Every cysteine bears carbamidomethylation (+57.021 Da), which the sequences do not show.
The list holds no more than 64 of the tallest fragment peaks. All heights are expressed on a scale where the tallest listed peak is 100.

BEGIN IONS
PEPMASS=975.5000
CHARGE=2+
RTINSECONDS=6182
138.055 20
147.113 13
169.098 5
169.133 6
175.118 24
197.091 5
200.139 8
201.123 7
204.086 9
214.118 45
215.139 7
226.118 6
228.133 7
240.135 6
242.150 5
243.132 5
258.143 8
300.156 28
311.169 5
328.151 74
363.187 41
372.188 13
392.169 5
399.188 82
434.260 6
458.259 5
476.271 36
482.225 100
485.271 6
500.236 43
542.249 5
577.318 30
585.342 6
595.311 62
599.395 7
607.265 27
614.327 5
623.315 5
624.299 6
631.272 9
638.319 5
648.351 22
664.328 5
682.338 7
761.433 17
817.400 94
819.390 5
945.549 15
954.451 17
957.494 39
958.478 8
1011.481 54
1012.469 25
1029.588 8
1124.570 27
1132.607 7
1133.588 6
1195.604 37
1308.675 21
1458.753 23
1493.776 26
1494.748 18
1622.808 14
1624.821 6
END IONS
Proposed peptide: VNIEGGAIALGHPLGASGCR at M+1
Match probability: 0.90
Alternatives: none close
Elemental formula: C82H137N27O26S | Calculated mass: 1947.9949 Da | Explained intensity: 34% | Cleavages seen: 12 of 19 | Source protein: Acetyl-CoA acetyltransferase, cytosolic (ACAT2, Q9BWD1) | Organism: Homo sapiens | Measured neutral mass: 1948.985 Da (M+1 peak) | Order not fixed by the main ion series: V1-N2, G5-A7, P13-L14, G15-S17, G18-C19
Identified fragments:
y1	175.118
b2-NH3	197.091
b2	214.118
GAI internal	242.150
IEG internal	300.156
y3	392.169
y6	607.265
b7-H2O	623.315
b7-NH3	624.299
y8	817.400
y9	954.451
y10	1011.481
y11	1124.570
b12	1132.607
y12	1195.604
y13	1308.675
y16	1493.776
y17	1622.808

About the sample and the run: Source species: Homo sapiens. Conditions of this sample: material: colon mucosa biopsy (sigmoid); clinical group: ulcerative colitis (non-inflamed tissue); method: nanoLC C18, Q Exactive Plus, positive DDA, label-free. Cleavage enzyme: trypsin. The fragments were produced by HCD.